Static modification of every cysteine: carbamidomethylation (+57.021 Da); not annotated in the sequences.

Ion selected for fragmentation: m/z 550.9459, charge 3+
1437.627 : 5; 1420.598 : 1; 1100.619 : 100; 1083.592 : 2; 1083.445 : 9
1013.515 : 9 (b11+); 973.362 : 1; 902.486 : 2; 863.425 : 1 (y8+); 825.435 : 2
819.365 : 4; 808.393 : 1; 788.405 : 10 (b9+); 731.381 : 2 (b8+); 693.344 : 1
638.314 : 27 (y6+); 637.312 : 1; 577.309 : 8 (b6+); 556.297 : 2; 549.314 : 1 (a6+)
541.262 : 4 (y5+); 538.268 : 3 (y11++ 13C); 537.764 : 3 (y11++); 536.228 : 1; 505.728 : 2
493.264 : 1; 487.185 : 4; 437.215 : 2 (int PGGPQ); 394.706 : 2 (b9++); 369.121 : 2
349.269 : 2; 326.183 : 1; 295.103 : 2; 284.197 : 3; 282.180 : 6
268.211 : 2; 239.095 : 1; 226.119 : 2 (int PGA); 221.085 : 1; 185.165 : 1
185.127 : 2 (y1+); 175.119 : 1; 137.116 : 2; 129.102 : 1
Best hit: GR[+10.0083]QPGAPGGPQPPGSDR[+10.0083] 0.90
Modified residues: a heavy SILAC label on R2 and a heavy SILAC label on R17
Formula: C55[13C]12H107N17[15N]8O23
Error: +1.3 ppm
Backbone bonds with an ion: 6 of 16
Protein match: Sphingosine-1-phosphate phosphatase 1 (SGPP1, Q9BX95)
Protein's organism: Homo sapiens
Stretches of unproven order: G1-A6, P7-G8, P10-Q11, P13-D16

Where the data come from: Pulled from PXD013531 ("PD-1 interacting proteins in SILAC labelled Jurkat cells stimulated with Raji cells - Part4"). The sample was obtained from Homo sapiens. Experimental condition: strain: Jurkat T cells with heavy-labelled Raji B cells; material: PD-1-OST affinity-purified complexes from cell lysate; extract: Strep-Tactin affinity purification. The peptides come from proteins digested with trypsin. MS used: Orbitrap Fusion Lumos. These are deconvoluted peaks, so an ion of higher charge, the precursor included, can appear at its 1+ m/z.